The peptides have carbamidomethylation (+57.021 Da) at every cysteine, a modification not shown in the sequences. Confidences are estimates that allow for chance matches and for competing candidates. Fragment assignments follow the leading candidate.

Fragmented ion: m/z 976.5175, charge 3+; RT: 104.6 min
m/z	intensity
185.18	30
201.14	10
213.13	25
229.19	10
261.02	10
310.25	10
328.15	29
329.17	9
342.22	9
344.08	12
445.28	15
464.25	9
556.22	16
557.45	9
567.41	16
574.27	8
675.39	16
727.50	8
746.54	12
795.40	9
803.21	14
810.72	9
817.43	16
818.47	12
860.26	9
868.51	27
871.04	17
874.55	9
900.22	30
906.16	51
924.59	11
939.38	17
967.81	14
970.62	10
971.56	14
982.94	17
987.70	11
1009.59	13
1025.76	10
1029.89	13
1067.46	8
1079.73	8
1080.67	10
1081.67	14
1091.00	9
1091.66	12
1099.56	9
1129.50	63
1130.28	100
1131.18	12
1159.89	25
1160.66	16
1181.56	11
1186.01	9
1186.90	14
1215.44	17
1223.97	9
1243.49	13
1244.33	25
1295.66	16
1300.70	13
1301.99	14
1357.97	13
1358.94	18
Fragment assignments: y5 (567.41), y7 +LD (795.40), y9 +DV (1009.59), y16++ (924.59), y18++ +SD (1025.76), y19++ +M (1091.00), y20++ +H (1159.89), y21++ +Q (1223.97), y23++ +GV (1301.99), y24+++ +L (906.16), b2 +IV (213.13), b10 (1080.67), b19++ (1067.46), b21++ +LD (1181.56), b5-H2O (464.25), a2 (185.18), parent-H2O+++ (970.62)
Putative IDs:
  IVLGVQHMSDLVQEQLKDVLDAYASR (90%)
Formula: C128H211N35O41S
Monoisotopic mass: 2926.5222 Da
Share of listed intensity explained: 26%
Cleavages seen: 10 of 25
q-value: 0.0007
Species: Methylorubrum extorquens
Measured neutral mass: 2926.531 Da

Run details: The specimen is from Methylorubrum extorquens PA1. The sample: strain: PA1; material: bacterial cells. Enzyme used for proteolysis: trypsin. Instrument used: Orbitrap Fusion. Fragmentation used: HCD. Low-resolution MS/MS; allow 0.5 m/z on fragment masses.